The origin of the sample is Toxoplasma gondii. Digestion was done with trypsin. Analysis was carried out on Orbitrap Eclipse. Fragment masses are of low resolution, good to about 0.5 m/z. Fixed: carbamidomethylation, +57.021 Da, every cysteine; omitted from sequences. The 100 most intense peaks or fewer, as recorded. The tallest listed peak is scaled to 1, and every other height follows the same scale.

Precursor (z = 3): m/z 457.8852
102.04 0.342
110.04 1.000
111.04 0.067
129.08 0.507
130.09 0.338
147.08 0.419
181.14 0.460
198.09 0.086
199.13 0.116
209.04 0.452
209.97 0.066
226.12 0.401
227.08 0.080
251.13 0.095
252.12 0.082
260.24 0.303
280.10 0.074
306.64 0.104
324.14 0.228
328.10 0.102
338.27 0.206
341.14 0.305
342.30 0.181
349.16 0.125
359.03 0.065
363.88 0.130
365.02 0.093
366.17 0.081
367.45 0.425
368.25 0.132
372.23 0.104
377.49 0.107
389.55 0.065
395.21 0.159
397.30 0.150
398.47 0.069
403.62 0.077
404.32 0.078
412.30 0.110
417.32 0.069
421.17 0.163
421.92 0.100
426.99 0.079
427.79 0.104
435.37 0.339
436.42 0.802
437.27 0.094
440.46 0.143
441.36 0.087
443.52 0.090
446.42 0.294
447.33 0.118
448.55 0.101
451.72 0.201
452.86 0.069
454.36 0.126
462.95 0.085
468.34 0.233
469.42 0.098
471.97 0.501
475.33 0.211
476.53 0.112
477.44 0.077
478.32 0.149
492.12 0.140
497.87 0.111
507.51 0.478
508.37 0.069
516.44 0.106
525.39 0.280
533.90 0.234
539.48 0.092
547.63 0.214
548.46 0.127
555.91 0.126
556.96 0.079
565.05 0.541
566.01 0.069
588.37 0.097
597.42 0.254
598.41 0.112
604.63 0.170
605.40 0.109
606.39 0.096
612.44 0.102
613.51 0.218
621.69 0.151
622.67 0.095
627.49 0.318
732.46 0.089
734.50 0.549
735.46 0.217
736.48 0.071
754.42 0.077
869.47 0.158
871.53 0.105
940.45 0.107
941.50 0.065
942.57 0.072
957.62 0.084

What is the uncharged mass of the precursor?
The m/z less the proton mass (1.00728), all multiplied by 3, is 1370.634 Da.

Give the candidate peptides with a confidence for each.
ENDAAHHEAHLK
Probability correct: 0.99
Other contenders: none in contention

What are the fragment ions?
- 102.04: a1
- 110.04: imm H
- 129.08: y1-H2O
- 147.08: y1
- 226.12: b2-H2O
- 260.24: y2
- 341.14: b3-H2O
- 397.30: y3
- 436.42: y7^2+
- 468.34: y4
- 469.42: y4 iso1
- 471.97: y8^2+
- 507.51: y9^2+
- 565.05: y10^2+
- 597.42: y5
- 598.41: y5 iso1
- 734.50: y6
- 735.46: y6 iso1
- 871.53: y7
- 942.57: y8

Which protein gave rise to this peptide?
Ribosomal protein RPL21 (RPL21, A0A125YMU0), residues 111 to 122.

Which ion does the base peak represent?
m/z: 110.04 | Ion: imm H | Description: the immonium ion of histidine

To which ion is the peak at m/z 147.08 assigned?
The ion at m/z 147.08 is y1, corresponding to the last residue (K), charge 1+.